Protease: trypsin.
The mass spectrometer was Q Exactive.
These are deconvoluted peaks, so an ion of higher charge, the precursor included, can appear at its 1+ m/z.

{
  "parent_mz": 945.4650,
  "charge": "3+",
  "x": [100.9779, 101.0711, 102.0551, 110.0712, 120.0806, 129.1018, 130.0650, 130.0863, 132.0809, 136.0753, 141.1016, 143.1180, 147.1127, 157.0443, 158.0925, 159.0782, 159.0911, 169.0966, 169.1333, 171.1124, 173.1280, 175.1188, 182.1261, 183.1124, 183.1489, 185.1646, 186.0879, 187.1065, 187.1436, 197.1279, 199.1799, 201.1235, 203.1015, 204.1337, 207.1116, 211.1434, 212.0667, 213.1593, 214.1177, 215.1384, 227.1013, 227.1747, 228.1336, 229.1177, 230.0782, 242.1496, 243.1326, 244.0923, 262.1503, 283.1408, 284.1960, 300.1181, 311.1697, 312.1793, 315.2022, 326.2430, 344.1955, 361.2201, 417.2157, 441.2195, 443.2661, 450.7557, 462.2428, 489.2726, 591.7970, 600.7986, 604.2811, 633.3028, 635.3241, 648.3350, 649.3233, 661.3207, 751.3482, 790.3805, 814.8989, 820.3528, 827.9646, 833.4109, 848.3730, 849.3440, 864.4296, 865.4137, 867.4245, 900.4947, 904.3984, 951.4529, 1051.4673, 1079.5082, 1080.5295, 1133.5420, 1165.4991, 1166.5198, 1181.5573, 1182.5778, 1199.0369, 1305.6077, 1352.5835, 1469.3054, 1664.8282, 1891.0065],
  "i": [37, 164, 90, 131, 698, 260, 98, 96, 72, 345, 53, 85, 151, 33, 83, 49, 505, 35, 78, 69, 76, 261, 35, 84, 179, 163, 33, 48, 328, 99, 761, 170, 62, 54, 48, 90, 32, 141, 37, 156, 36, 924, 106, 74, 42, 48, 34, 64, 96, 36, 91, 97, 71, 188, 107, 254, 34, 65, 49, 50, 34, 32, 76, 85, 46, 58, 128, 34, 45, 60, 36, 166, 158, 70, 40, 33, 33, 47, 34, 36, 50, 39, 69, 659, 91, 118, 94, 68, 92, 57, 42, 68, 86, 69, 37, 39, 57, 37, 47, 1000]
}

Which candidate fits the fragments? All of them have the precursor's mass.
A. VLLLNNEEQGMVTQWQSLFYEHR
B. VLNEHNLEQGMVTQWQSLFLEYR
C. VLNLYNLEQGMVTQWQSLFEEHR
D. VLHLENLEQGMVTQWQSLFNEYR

A

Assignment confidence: 99%
Peak annotations: 101.07 immonium Q; 102.06 immonium E; 110.07 immonium H; 120.08 immonium F; 136.08 immonium Y; 158.09 y1-NH3; 159.09 immonium W; 175.12 y1; 185.16 a2; 213.16 b2; 312.18 y2; 326.24 b3; 441.22 y3; 604.28 y4; 633.30 y9++; 751.35 y5; 864.43 y6; 951.45 y7; 1079.51 y8